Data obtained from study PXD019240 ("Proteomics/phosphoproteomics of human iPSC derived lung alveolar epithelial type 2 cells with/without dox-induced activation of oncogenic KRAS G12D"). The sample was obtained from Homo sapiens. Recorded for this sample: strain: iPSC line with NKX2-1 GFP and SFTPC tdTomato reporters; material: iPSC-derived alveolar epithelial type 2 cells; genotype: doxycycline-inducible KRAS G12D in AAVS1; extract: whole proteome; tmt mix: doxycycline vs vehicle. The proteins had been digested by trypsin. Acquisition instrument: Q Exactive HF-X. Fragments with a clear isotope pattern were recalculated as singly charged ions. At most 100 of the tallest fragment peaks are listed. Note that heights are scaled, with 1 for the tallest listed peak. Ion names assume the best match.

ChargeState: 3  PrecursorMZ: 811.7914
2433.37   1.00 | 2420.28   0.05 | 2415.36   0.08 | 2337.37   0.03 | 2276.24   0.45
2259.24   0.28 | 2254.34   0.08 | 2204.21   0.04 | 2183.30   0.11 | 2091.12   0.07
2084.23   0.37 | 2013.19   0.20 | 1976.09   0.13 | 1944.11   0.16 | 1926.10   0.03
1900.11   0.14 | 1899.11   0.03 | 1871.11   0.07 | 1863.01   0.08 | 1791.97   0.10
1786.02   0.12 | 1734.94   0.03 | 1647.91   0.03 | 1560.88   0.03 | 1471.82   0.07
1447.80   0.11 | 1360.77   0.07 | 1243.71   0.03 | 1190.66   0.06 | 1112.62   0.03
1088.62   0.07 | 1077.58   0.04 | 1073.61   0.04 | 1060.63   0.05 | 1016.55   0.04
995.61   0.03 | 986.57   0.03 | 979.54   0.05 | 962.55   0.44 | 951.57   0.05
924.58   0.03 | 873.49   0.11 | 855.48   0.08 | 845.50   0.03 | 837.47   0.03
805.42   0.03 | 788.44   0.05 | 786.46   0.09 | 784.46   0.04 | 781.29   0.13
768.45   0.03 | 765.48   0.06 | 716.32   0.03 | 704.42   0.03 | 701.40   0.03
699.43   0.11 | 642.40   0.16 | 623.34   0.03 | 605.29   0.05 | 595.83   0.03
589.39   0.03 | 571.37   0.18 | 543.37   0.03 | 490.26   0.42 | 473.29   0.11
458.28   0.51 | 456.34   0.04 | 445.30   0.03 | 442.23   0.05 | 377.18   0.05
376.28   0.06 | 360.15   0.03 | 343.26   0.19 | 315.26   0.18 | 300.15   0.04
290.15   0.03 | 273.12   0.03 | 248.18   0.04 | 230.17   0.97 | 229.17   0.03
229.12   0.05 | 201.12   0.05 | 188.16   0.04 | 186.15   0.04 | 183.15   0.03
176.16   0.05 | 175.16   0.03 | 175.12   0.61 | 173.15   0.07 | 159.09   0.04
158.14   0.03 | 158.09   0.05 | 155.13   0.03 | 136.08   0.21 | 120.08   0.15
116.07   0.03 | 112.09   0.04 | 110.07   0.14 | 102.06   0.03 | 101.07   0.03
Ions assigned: [(112.09, "immonium R-NH3"), (158.09, "y(1)-NH3"), (175.12, "y(1)"), (201.12, "internal SL"), (229.12, "internal DL"), (230.17, "whole tag"), (273.12, "y(2)-NH3"), (290.15, "y(2)"), (300.15, "internal DLA"), (315.26, "a(1)"), (343.26, "b(1)"), (360.15, "y(3)-NH3"), (377.18, "y(3)"), (445.30, "internal DK(+229.16)-CO"), (458.28, "b(2)"), (473.29, "internal DK(+229.16)"), (490.26, "y(4)"), (543.37, "a(3)"), (571.37, "b(3)"), (595.83, "y(8)²⁺"), (605.29, "y(5)"), (642.40, "b(4)"), (699.43, "b(5)"), (701.40, "internal LDK(+229.16)D"), (768.45, "b(6)-H2O"), (786.46, "b(6)"), (845.50, "a(7)"), (855.48, "b(7)-H2O"), (873.49, "b(7)"), (962.55, "y(6)"), (979.54, "y(17)-H2O²⁺"), (986.57, "b(8)"), (1073.61, "b(9)"), (1077.58, "y(7)"), (1112.62, "b(10)-H2O"), (1190.66, "y(8)"), (1243.71, "b(11)"), (1360.77, "y(10)"), (1447.80, "y(11)"), (1471.82, "b(13)"), (1560.88, "y(12)"), (1647.91, "y(13)"), (1734.94, "y(14)"), (1791.97, "y(15)"), (1863.01, "y(16)"), (1926.10, "b(15)-H2O"), (1944.11, "b(15)"), (1976.09, "y(17)"), (2091.12, "y(18)"), (2259.24, "b(18)"), (2433.37, "precursor")]
Candidates:
  (+229.16)-IDLAGSSLSGILDK(+229.16)DLSDR [high, 99%]
Modifications: a TMT 6/10/11-plex tag on the N-terminus and a TMT 6/10/11-plex tag on K14; Calculated mass: 2432.3528 Da; Bond coverage: 17 of 18; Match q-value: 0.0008; Protein match: SH3 domain-containing kinase-binding protein 1 (SH3KBP1, Q96B97); Precursor neutral mass: 2432.352 Da